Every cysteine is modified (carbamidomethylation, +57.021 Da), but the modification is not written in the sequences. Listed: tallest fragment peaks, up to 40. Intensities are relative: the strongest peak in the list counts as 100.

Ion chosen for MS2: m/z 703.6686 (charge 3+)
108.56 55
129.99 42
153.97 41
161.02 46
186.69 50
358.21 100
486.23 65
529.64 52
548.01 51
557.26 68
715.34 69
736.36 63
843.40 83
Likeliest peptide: RVDDATGQSQSEVYNTPNK [fairly confident]
Modifications: none
Formula: C86H137N27O35
Matched intensity: 57%
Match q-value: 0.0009
Order taken from the database: R1-D4, T6-G7, S9-V13, Y14-T16, P17-K19
Peak labels:
358.21 → y3
736.36 → y6
486.23 → b4
557.26 → b5
715.34 → b7
843.40 → b8

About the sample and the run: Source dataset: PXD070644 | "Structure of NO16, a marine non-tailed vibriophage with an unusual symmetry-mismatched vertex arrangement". The study's record names Vibrio anguillarum and Elsinorevirus NO16. Conditions of this sample: strain: NO16; material: purified virions; extract: S-Trap trypsin digestion; genome: MH730557. The digestion used trypsin. The instrument in this experiment was Orbitrap Exploris 240; ions were fragmented by HCD.